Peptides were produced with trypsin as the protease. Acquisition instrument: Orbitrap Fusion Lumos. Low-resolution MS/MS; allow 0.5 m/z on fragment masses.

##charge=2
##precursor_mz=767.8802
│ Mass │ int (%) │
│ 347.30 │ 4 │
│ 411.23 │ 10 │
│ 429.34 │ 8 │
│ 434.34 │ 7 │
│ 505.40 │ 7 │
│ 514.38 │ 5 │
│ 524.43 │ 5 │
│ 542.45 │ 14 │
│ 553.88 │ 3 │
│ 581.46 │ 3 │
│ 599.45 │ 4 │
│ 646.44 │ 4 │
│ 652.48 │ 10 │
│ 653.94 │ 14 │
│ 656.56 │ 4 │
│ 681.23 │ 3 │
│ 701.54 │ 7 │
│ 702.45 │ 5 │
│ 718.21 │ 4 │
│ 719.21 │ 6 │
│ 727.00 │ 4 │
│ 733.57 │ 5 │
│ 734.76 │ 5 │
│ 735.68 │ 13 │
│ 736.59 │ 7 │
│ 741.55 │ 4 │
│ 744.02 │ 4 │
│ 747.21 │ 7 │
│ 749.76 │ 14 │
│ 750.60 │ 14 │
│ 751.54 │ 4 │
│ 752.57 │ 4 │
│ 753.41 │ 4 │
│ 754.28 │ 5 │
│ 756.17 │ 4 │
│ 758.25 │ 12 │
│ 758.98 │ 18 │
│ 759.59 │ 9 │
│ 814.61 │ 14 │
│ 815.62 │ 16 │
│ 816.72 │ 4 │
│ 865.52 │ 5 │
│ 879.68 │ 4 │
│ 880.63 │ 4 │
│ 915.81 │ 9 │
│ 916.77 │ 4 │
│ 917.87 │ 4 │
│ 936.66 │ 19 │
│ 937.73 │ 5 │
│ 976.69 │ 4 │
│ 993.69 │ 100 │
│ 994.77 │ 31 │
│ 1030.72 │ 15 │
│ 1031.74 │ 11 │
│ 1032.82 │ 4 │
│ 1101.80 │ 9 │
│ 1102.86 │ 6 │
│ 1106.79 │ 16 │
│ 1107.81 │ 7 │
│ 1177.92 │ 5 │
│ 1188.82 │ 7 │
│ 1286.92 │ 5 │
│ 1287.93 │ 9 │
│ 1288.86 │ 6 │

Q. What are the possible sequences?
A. EVEAIGGNIM[+15.9949]ASATR
Certainty: almost certain, 99%

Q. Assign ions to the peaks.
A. 347.30 (y3), 411.23 (b4-H2O), 429.34 (b4), 434.34 (y4), 505.40 (y5), 514.38 (a5), 524.43 (b5-H2O), 542.45 (b5), 581.46 (b6-H2O), 599.45 (b6), 652.48 (y6), 653.94 (y13²⁺), 656.56 (b7), 752.57 (b8-H2O), 758.98 (p-H2O²⁺), 879.68 (y8), 936.66 (y9), 937.73 (y9 13C), 976.69 (y10-NH3), 993.69 (y10), 994.77 (y10 13C), 1030.72 (b10), 1031.74 (b10 13C), 1101.80 (b11), 1102.86 (b11 13C), 1106.79 (y11), 1107.81 (y11 13C), 1177.92 (y12), 1188.82 (b12)

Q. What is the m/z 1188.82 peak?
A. mz=1188.82; ion=b12; description=the first 12 residues (EVEAIGGNIMAS), charge 1+

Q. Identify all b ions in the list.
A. b4, b5, b6, b7, b10, b11 and b12.

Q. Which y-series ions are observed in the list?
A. y3, y4, y5, y6, y8, y9, y10, y11, y12 and y13.

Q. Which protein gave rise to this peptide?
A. Alpha-MPP (SELMODRAFT_183257, D8SW59), residues 142 to 156 (not unique: other genes encoding it, 1).